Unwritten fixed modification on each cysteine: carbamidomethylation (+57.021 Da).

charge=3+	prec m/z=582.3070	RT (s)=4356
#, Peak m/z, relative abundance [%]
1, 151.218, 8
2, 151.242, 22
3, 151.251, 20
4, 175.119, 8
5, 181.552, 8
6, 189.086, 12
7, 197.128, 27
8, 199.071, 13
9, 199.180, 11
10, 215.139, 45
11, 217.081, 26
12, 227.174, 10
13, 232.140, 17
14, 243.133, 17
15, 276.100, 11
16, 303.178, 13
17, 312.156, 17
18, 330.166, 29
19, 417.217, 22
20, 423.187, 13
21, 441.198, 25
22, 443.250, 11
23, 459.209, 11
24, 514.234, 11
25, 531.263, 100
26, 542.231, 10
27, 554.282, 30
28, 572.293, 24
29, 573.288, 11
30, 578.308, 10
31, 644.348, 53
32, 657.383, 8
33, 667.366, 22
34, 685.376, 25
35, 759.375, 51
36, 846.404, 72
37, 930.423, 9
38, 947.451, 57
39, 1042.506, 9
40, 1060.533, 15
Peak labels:
175.119 y1
189.086 int TS
199.071 int SE-H2O
199.180 int LL-CO
215.139 a2
217.081 int SE
227.174 int LL
232.140 y2
243.133 b2
303.178 y3
312.156 b3-H2O
330.166 b3
417.217 y4
441.198 b4-H2O
443.250 int ISEL
459.209 b4
514.234 y5-NH3
531.263 y5
554.282 b5-H2O
572.293 b5
578.308 y11-H2O²⁺
644.348 y6
657.383 a6
667.366 b6-H2O
685.376 b6
759.375 y7
846.404 y8
930.423 y9-NH3
947.451 y9
1060.533 y10
Proposed peptide: EISELLLTSDINNAGR
How sure: 99%
Other contenders: nothing close
Mods: none
Chemical formula: C73H125N21O28
Calculated monoisotopic mass: 1743.9003 Da
Precursor mass error: -0.6 ppm
Matched intensity: 85%
Cleavages seen: 14 of 15
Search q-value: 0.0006
Protein: ENDOU (LSAA_9773, A0A7R8CXY6)
Species: Lepeophtheirus salmonis

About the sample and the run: Source species: Lepeophtheirus salmonis. Sample details: material: cement (egg string material); time: adult female; extract: SDS-PAGE gel band at 100 kDa. The protease used was trypsin. The fragmentation method was HCD, and the measurements were made on Orbitrap Eclipse.